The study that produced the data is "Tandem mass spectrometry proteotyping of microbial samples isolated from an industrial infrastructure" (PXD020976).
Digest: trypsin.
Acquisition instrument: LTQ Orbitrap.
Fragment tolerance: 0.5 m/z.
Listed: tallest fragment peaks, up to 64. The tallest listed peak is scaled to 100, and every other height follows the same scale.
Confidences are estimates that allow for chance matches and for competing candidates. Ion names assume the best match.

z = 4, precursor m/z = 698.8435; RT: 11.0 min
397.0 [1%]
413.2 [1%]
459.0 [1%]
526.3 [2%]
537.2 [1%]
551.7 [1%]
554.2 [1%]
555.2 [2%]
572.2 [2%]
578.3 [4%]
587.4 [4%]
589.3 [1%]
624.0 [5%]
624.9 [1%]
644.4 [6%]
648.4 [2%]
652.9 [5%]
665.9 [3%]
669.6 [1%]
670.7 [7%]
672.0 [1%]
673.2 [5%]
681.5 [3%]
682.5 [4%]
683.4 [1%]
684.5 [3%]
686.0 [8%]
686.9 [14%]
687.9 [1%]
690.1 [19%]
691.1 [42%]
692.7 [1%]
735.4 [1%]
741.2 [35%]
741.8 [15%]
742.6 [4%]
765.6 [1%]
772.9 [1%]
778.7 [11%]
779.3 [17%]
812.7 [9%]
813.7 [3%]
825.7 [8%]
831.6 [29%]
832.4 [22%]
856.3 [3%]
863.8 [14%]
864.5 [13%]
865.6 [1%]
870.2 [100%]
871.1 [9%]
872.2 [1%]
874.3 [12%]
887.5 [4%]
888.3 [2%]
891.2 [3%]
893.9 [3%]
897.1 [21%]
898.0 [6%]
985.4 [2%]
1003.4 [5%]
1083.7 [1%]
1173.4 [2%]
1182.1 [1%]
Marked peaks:
y18^3+	686.9
y19^3+	741.2
y20^3+	778.7
y21^3+	812.7
y22^3+	831.6
y23^3+	870.2
y16^2+	887.5
Possible sequences:
- NADGTIYQRPFGGHTSNYGEKPVQR (99%)
Mods: none
Elemental formula: C121H182N38O39
Calculated mass: 2791.3426 Da
Intensity explained: 39%
Cleavages seen: 7 of 24
Residues whose order the peaks leave open: N1-A2, Q8-R9, P10-R25